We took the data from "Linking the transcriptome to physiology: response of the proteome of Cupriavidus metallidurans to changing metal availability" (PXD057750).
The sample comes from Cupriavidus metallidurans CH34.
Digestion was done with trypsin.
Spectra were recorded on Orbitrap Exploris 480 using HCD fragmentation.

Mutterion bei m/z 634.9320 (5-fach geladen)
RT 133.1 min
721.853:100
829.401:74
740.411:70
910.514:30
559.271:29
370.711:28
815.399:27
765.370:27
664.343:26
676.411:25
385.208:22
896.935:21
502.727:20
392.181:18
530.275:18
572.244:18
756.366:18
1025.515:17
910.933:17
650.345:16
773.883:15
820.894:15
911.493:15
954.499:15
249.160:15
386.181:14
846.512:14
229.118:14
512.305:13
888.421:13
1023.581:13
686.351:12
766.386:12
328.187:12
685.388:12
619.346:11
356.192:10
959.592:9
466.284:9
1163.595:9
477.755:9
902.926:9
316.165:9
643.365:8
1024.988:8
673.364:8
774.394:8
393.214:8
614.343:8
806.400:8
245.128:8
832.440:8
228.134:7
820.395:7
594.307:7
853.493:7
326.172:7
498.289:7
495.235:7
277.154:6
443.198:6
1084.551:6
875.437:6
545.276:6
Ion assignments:
393.214 → y3
530.275 → y4
643.365 → y5
740.411 → y6
370.711 → y6²⁺
853.493 → y7
910.514 → y8
512.305 → y9²⁺
619.346 → y11²⁺
386.181 → b3
443.198 → b4
572.244 → b5
502.727 → b8²⁺
559.271 → b9²⁺
664.343 → b11²⁺
721.853 → b12²⁺
765.370 → b13²⁺
829.401 → b14²⁺
910.933 → b15²⁺
1024.988 → b17²⁺
676.411 → y6-CH4SO
756.366 → b13-H2O²⁺
820.395 → b14-H2O²⁺
820.894 → b14-NH3²⁺
229.118 → internal LD
249.160 → internal YL-CO
277.154 → internal YL
326.172 → internal PLD
328.187 → internal LDV
385.208 → internal DVLG
392.181 → internal YLD
495.235 → internal PIHM(+15.99)
594.307 → internal PIHM(+15.99)V
Interpretation: RNDGEFERLPLDSQYLDVLGLPIHM(+15.99)VK
ID confidence: very strong
PTMs: oxidation on M25 | Molecular formula: C141H224N38O43S | Monoisotopic mass: 3169.6230 Da | Intensity explained: 67% | Backbone bonds with an ion: 19 of 26 | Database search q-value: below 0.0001 | Protein match: HPr kinase/phosphorylase (hprK, Q1LRP1) | Taxon: Cupriavidus metallidurans | Precursor neutral mass: 3169.624 Da